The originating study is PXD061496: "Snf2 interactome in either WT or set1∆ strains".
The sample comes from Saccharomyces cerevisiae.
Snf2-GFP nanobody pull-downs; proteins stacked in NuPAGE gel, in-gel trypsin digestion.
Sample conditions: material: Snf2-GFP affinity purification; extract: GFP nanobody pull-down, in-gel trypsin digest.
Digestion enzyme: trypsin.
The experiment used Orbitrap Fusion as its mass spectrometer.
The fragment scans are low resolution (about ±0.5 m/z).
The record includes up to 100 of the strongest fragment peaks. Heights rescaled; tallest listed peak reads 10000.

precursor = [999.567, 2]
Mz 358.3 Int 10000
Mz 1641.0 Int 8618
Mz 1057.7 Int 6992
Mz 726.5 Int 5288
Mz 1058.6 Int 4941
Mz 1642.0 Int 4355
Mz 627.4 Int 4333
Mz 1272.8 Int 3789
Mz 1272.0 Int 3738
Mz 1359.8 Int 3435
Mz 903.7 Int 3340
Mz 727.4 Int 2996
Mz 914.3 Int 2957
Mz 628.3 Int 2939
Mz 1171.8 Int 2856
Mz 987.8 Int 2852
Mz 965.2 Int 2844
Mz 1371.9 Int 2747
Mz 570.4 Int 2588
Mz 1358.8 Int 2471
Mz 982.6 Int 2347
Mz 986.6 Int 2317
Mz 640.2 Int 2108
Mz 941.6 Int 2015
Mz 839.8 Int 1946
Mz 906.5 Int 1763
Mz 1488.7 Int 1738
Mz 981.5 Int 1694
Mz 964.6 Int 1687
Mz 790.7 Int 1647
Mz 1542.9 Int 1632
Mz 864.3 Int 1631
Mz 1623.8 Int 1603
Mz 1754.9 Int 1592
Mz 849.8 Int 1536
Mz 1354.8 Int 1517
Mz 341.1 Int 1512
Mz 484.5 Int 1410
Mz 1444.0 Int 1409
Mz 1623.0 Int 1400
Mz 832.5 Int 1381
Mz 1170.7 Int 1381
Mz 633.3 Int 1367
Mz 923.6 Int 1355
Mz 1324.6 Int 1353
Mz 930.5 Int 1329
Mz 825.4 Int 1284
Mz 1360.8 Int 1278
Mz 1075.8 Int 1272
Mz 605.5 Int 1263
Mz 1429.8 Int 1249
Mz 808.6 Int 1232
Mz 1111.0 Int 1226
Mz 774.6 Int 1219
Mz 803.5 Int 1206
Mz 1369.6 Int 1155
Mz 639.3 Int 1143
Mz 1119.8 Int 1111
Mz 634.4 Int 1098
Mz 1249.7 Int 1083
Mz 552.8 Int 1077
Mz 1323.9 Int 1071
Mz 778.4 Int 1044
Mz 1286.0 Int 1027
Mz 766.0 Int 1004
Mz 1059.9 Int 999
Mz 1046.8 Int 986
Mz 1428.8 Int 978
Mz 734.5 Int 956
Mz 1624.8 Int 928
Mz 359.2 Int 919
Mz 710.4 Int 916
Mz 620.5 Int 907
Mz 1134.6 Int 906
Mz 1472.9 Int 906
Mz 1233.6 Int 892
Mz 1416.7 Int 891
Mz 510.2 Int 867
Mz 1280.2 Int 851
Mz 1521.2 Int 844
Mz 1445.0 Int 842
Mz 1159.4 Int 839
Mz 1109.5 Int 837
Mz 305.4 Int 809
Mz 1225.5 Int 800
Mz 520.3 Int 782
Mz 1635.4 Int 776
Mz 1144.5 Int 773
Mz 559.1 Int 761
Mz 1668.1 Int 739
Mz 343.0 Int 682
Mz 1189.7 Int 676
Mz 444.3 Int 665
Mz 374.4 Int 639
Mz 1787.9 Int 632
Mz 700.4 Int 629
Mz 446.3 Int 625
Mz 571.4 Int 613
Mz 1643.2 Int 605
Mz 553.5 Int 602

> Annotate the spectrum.
| m/z | ion |
|---|---|
| 358.3 | y(3) +NPK |
| 570.4 | y(5) +LV |
| 627.4 | y(6) +G |
| 726.5 | y(7) +V |
| 986.6 | y(9) +FL |
| 1057.7 | y(10) +A |
| 1170.7 | y(11) +I |
| 1272.0 | y(12) +T |
| 1358.8 | y(13) +S |
| 1668.1 | y(16) +PVL |
| 727.4 | b(7) |
| 941.6 | b(9) +TI |
| 1272.8 | b(12) +AFL |
| 1371.9 | b(13) +V |
| 1428.8 | b(14) +G |
| 1641.0 | b(16) +LV |
| 553.5 | y(5)-NH3 |
| 510.2 | b(5)-NH3 |
| 710.4 | b(7)-NH3 |
| 923.6 | b(9)-H2O |
| 1354.8 | b(13)-NH3 |
| 1623.0 | b(16)-H2O |
| 359.2 | y(3) iso1 |
| 571.4 | y(5) iso1 |
| 1058.6 | y(10) iso1 |
| 1642.0 | b(16) iso1 |

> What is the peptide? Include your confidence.
SENPVLSTIAFLVGLVNPK, very high

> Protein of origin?
SWI/SNF complex subunit SWI3 (SWI3, P32591), residues 603 to 621.

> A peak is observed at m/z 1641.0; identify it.
The ion b(16) accounts for m/z 1641.0: the first 16 residues (SENPVLSTIAFLVGLV), charge 1+.

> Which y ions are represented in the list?
y3, y5, y6, y7, y9, y10, y11, y12, y13 and y16.

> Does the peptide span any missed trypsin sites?
There are none.